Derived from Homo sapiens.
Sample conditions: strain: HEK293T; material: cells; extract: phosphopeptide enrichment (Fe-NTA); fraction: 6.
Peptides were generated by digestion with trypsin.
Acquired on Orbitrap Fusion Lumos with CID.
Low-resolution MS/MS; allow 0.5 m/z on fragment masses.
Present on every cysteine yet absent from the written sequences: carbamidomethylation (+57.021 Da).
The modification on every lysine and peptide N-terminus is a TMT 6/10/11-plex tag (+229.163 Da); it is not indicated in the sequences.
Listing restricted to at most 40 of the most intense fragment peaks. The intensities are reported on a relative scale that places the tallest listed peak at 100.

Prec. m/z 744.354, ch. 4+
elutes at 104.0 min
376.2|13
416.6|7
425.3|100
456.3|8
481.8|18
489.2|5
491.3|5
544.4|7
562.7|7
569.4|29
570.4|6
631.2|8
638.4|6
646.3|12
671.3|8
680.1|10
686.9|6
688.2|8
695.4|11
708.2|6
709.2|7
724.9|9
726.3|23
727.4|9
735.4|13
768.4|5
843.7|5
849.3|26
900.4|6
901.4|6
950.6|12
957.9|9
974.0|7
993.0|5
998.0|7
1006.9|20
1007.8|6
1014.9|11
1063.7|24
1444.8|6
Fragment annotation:
  376.2 y1
  491.3 y2
  638.4 y3
  849.3 y5
  425.3 y5 2+
  481.8 y6 2+
  768.4 y11 2+
  974.0 y14 2+
  456.3 b2
  569.4 b3
  900.4 b6
  950.6 b14 2+
  1006.9 b15 2+
  1063.7 b16 2+
  671.3 b10-H3PO4 2+
  901.4 b14-H3PO4 2+
  957.9 b15-H3PO4 2+
  998.0 b15-H2O 2+
  1014.9 b16-H3PO4 2+
  735.4 b5-H2O or y4-NH3
  570.4 b3 M+1
Match: ILLPSFQDS[Phospho]EDDDDILPNM[Oxidation]DK (70%); alternatively ILLPS[Phospho]FQDSEDDDDILPNM[Oxidation]DK (30%)
Positional isomers that this scan does not fully resolve.
Source protein: Mis18-binding protein 1 (MIS18BP1, Q6P0N0); Location: 1000-1020